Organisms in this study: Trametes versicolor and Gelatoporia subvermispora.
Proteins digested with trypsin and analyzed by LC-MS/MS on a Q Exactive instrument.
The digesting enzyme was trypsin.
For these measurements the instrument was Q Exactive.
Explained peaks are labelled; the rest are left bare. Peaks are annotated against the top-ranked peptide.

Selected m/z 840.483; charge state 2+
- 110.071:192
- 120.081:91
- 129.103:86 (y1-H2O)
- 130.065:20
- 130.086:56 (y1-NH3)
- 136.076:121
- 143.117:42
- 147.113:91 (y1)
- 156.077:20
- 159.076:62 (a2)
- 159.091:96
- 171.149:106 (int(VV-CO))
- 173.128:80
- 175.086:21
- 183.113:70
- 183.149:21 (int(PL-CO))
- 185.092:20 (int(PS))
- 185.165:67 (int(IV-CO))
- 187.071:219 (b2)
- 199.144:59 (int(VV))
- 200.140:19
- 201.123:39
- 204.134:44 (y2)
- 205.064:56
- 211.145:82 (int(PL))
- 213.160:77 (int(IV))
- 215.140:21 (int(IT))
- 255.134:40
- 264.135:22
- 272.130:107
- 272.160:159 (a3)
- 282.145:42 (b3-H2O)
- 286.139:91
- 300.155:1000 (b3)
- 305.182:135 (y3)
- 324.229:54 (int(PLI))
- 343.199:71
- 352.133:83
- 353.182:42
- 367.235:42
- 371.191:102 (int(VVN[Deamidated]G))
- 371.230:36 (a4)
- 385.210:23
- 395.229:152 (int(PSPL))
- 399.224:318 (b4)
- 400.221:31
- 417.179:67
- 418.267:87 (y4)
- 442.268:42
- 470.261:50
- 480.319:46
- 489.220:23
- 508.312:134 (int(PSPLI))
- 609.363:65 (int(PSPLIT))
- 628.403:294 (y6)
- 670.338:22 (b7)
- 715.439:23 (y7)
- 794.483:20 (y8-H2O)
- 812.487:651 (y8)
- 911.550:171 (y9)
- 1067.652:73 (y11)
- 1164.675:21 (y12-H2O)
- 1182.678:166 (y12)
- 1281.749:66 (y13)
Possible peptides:
#1 DAIVVN[Deamidated]GVVPSPLITGK - very high, 99%
Molecular formula: C76H130N18O24; Bonds covered: 14 of 16; Precursor neutral mass: 1678.951 Da; Residues the ladder does not order: D1-A2, P12-L13